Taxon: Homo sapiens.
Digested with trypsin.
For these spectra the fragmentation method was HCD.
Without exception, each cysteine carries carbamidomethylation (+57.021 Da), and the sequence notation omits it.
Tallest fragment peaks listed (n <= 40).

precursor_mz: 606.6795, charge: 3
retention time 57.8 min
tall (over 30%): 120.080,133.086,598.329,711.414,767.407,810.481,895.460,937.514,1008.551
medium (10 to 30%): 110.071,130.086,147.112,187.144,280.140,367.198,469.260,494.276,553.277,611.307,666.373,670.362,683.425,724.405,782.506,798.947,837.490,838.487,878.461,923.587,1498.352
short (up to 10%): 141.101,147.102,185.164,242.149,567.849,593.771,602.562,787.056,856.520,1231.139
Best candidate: EVRAAALVLQTIWGYK
Confidence in the match: 99%
Modified residues: none | Elemental formula: C85H136N22O22 | Precursor error: -1.8 ppm | Matched intensity: 50% | Bond coverage: 8 of 15 | Protein match: Catenin delta-1 (CTNND1, O60716) | Taxon: Homo sapiens | Neutral mass: 1817.017 Da | Stretches of unproven order: E1-A6, T11-I12, G14-Y15
Ions assigned:
  130.086 y1-NH3
  147.112 y1
  242.149 int LQ
  367.198 y3
  553.277 y4
  598.329 b6
  711.414 b7
  767.407 y6
  810.481 b8
  895.460 y7
  1008.551 y8